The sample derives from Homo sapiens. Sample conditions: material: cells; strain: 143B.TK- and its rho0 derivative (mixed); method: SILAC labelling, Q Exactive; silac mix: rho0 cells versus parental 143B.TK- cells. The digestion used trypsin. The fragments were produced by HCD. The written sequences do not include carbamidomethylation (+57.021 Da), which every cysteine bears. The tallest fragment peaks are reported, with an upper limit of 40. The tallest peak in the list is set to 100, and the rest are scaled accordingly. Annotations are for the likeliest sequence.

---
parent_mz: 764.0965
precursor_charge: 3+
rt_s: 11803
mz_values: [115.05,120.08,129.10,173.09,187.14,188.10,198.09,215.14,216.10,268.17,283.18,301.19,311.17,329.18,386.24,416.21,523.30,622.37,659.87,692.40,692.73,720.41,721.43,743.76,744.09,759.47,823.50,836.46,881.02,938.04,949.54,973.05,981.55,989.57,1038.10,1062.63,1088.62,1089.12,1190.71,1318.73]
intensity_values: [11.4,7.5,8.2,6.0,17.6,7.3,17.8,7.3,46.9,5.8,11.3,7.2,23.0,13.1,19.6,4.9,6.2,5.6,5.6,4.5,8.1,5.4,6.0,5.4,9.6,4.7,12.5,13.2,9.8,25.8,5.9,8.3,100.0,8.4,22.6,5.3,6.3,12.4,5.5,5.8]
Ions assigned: [(386.24, "y4"), (523.30, "y5"), (622.37, "y6"), (721.43, "y7"), (836.46, "y8"), (949.54, "y9"), (1062.63, "y10"), (759.47, "y14^2+"), (823.50, "y16^2+"), (881.02, "y17^2+"), (938.04, "y18^2+"), (981.55, "y19^2+"), (1038.10, "y20^2+"), (692.40, "y20^3+"), (1088.62, "y21^2+"), (115.05, "b1"), (216.10, "b2"), (329.18, "b3"), (416.21, "b4"), (129.10, "y1-H2O"), (973.05, "y19-NH3^2+"), (198.09, "b2-H2O"), (311.17, "b3-H2O"), (188.10, "a2"), (301.19, "a3"), (173.09, "internal-AT"), (187.14, "internal-TI-CO"), (215.14, "internal-TI"), (692.73, "y20^3+ 13C"), (1089.12, "y21^2+ 13C")]
Rank 1: [+43.0058]-ATISNDGATILKLLDVVHPAAK
Certainty: 99%
Alternative assignments: none
PTMs: carbamylation on the N-terminus
Formula: C101H172N28O32
Calculated monoisotopic mass: 2289.2692 Da
Precursor mass error: -0.7 ppm
Matched intensity: 86%
Protein match: T-complex protein 1 subunit eta (CCT7, Q99832)
Protein's organism: Homo sapiens
Observed mass: 2289.268 Da